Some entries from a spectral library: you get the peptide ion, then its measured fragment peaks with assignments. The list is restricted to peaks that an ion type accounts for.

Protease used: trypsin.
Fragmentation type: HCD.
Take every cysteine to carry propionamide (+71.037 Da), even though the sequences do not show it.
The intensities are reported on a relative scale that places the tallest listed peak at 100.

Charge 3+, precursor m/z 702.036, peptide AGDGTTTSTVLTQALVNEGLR
157.13 6 internal-AL-CO
175.12 23 y1
185.09 5 internal-TT-H2O
185.13 6 internal-AL
187.14 13 internal-LT-CO
197.13 9 internal-LT-H2O
200.10 5 internal-QA
201.12 4 internal-TV
203.10 5 internal-TT
212.10 10 internal-TQ-H2O
215.14 10 internal-LT
226.08 9 b3-H2O
230.11 24 internal-TQ
244.09 13 b3
288.20 4 y2
301.11 6 b4
301.15 7 internal-TQA
343.16 5 internal-VNE
345.22 25 y3
384.15 10 b5-H2O
402.16 5 b5
474.27 14 y4
485.20 6 b6-H2O
491.28 8 y9-H2O^2
571.28 10 y5-NH3
586.25 7 b7-H2O
588.31 78 y5
604.26 5 b7
687.38 100 y6
774.32 14 b9-H2O
792.33 5 b9
800.46 73 y7
871.50 78 y8
891.40 14 b10
982.54 11 y9-NH3
986.48 7 b11-H2O
999.56 28 y9
1004.49 12 b11
1087.52 6 b12-H2O
1100.60 22 y10
1213.70 7 y11
1304.63 6 b14
Reliability: high

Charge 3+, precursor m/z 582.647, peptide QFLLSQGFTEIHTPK
129.10 100 y1-H2O
130.09 25 y1-NH3
147.11 45 y1
226.15 14 y2-H2O
244.16 58 y2
248.14 21 a2
258.12 14 b2-H2O
345.21 18 y3
371.20 14 b3-H2O
372.19 17 b3-NH3
482.26 18 y4
595.35 19 y5
757.39 23 b7-NH3
825.43 41 y7
1029.53 26 y9
Reliability: high

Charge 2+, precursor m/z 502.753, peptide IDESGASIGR
84.04 17 immonium E-H2O
86.10 100 immonium L/I
88.04 6 immonium D
101.07 18 internal-GA-CO
102.06 13 immonium E
129.07 3 internal-GA
143.12 18 internal-IG-CO
171.11 10 internal-IG
175.12 9 y1
199.07 4 internal-ES-H2O
201.12 27 a2
217.08 5 internal-ES
229.12 34 b2
232.14 8 y2
245.08 16 internal-DE
332.11 4 internal-DES
345.23 5 y3
358.16 5 b3
432.26 11 y4
560.32 19 y6
647.35 28 y7
758.37 2 y8-H2O
776.39 16 y8
891.41 16 y9
Reliability: high

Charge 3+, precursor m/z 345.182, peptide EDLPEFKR
84.04 29 immonium E-H2O
84.08 4 immonium K-NH3
86.10 100 immonium L/I
88.04 3 immonium D
102.06 9 a1
112.09 1 immonium R-NH3
120.08 8 immonium F
158.09 2 y1-NH3
175.12 24 y1
199.11 17 internal-PE-CO
201.12 17 internal-DL-CO
217.08 2 a2
225.64 1 y3^2
227.07 6 b2-H2O
227.10 16 internal-PE
229.12 1 internal-DL
245.08 1 b2
276.17 2 internal-FK
281.16 5 y4-H2O^2
286.19 1 y2-NH3
303.21 6 y2
338.69 35 y5^2
374.17 1 internal-PEF
395.23 2 y6^2
450.28 30 y3
561.31 2 y4-H2O
579.32 31 y4
676.37 13 y5
Reliability: high

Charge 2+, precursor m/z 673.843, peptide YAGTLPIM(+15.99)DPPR
136.08 48 immonium Y
159.08 5 internal-GT
175.12 13 y1
183.15 4 internal-LP-CO
187.14 4 internal-TL-CO
207.11 32 a2
211.14 3 internal-LP
212.10 6 internal-AGT-H2O
215.14 3 internal-TL
230.11 9 internal-AGT
235.11 23 b2
254.15 8 internal-GTL-H2O
272.16 3 internal-GTL
292.13 7 b3
343.20 3 internal-AGTL
351.21 4 y3-H2O
352.19 4 y3-NH3
369.22 100 y3
375.17 22 b4-H2O
393.18 8 b4
421.22 4 y7^2
473.20 12 internal-PIM(+15.99)D
488.25 8 b5-H2O
631.28 4 y5
744.37 4 y6
777.42 36 y7-CH4SO
841.42 62 y7
890.51 5 y8-CH4SO
954.50 8 y8
1055.55 3 y9
1112.57 8 y10
1183.62 3 y11
Reliability: high